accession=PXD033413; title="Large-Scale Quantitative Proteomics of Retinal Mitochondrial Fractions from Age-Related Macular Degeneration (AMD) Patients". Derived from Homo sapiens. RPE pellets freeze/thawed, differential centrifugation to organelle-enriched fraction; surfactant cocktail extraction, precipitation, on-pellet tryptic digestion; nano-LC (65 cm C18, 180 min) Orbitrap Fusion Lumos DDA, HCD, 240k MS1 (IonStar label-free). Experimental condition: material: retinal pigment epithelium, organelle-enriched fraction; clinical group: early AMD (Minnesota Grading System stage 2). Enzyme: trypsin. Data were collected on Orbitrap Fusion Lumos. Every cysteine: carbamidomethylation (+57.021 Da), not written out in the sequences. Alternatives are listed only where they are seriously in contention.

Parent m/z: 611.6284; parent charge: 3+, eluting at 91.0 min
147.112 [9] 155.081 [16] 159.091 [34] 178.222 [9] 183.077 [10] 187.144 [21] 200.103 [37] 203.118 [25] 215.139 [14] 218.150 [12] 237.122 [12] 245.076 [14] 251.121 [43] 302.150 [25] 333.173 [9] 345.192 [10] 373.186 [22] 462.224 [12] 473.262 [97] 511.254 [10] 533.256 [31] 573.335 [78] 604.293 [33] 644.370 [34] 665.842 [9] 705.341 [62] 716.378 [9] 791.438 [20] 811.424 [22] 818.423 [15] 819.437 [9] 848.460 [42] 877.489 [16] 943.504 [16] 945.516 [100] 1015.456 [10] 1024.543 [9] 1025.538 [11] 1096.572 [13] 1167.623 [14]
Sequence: AQVTELEDELTAAEDAK (confidence 99%)
Modified residues: none; Chemical formula: C76H125N19O33; Calculated monoisotopic mass: 1831.8687 Da; Error: -2.9 ppm; Backbone bonds with an ion: 8 of 16; Precursor neutral mass: 1831.863 Da; Order not fixed by the main ion series: A1-Q2, V3-E9, A13-E14
Explained peaks: 147.112 is y1, 183.077 is b2-NH3, 200.103 is b2, 218.150 is y2, 333.173 is y3, 511.254 is b5-H2O, 533.256 is y5, 604.293 is y6, 705.341 is y7, 818.423 is y8, 1015.456 is b9